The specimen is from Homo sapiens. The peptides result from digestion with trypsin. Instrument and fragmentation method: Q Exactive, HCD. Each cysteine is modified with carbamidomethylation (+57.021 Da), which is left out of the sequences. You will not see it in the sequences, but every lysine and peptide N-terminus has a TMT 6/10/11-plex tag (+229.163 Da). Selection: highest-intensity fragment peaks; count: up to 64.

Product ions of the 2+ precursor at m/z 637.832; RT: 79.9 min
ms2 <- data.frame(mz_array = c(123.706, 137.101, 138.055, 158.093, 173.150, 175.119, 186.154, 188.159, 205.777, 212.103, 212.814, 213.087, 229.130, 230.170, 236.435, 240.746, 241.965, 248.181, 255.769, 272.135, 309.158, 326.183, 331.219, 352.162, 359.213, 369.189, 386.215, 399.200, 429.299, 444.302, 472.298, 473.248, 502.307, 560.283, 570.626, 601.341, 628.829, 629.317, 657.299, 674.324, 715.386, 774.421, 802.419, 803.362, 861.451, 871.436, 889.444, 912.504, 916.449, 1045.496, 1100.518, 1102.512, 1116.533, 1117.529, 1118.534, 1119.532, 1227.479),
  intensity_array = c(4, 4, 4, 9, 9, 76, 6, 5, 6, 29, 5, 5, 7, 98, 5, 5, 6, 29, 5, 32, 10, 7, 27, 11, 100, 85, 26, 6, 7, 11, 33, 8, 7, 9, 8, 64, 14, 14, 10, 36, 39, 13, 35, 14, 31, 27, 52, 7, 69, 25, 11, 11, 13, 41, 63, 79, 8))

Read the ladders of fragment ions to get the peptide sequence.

Precursor at m/z 637.832 and 2+, hence neutral mass 1273.649 Da.

For the y series, read from the C-terminus and start from water plus a proton (19.018):
y1 175.119: +156.101 = R
y3 386.215: +211.096 = perhaps N + P (order unknown)
y4 473.248: +87.033 = S
y5 560.283: +87.035 = S
y6 674.324: +114.041 = N
y7 803.362: +129.038 = E
y8 916.449: +113.087 = L/I
Beyond the last y ion, up to the whole peptide (MH+): 358.21 = E with the terminal +229.16

b series from the N-terminal end, starting value H+ (1.007):
b1 359.213: +358.206 = E with the terminal +229.16
b2 472.298: +113.085 = L/I
b3 601.341: +129.043 = E
b4 715.386: +114.045 = N
b5 802.419: +87.033 = S
b6 889.444: +87.025 = S
Delta (MH+ - H2O - last b): 367.20 = a gap, not read here

Combined: ELENSS[211.096 Da]R. These steps give only the mass of each gap. Any L could be I.

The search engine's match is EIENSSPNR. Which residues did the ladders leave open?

PN weighs 211.096, for the gap of 211.096.
Total: 1273.647 Da calculated, 1273.649 Da from the precursor.

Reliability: 99%
Peak identities: 175.119 is y1+, 386.215 is y3+, 473.248 is y4+, 560.283 is y5+, 674.324 is y6+, 803.362 is y7+, 916.449 is y8+, 359.213 is b1+, 472.298 is b2+, 601.341 is b3+, 715.386 is b4+, 802.419 is b5+, 889.444 is b6+, 158.093 is y1-NH3+, 272.135 is y2-NH3+, 369.189 is y3-NH3+, 657.299 is y6-NH3+, 871.436 is b6-H2O+, 331.219 is a1+, 444.302 is a2+, 774.421 is a5+, 861.451 is a6+, 628.829 is prec-H2O++, 629.317 is prec-NH3++, 212.103 is internal PN, 230.170 is whole tag